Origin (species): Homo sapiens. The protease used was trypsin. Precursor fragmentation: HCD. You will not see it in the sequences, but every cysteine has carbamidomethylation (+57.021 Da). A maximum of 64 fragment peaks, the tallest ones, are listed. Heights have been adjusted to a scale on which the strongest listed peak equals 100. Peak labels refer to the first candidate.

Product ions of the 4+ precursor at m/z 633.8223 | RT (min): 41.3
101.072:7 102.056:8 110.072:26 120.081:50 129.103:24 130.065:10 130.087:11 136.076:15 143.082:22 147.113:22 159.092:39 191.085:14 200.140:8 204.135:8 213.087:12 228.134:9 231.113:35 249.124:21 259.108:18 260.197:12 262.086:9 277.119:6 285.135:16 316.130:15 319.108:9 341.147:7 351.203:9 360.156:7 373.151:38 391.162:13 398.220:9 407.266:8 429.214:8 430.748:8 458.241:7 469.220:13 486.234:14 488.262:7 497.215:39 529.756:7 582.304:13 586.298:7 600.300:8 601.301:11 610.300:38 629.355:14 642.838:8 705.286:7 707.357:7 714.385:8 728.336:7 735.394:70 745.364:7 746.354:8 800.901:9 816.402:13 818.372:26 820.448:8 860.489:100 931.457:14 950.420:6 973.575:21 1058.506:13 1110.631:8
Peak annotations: 147.113 [y1], 260.197 [y2], 407.266 [y3], 204.135 [y3²⁺], 860.489 [y7], 430.748 [y7²⁺], 973.575 [y8], 1110.631 [y9], 629.355 [y10²⁺], 735.394 [y12²⁺], 820.448 [y14²⁺], 277.119 [b2], 391.162 [b3], 746.354 [b6], 129.103 [y1-H2O], 130.087 [y1-NH3], 259.108 [b2-H2O], 373.151 [b3-H2O], 486.234 [b4-H2O], 728.336 [b6-H2O], 102.056 [a1], 249.124 [a2], 200.140 [int. NL-CO], 213.087 [int. PD], 228.134 [int. NL], 262.086 [int. NM[Oxidation]], 285.135 [int. FH], 319.108 [int. NM[Oxidation]G], 341.147 [int. PEN], 360.156 [int. PDF], 398.220 [int. FHI], 497.215 [int. PDFH], 601.301 [int. PENLF], 610.300 [int. PDFHI], 707.357 [int. PDFHIP], 714.385 [int. PENLFL], 101.072 [imm Q], 110.072 [imm H], 120.081 [imm F]
Suggested sequence: EFNLQNM[Oxidation]GLPDFHIPENLFLK 99%
PTMs: oxidation on M7
Error: +3.2 ppm
Protein: Apolipoprotein B-100 (APOB, P04114)
Organism: Homo sapiens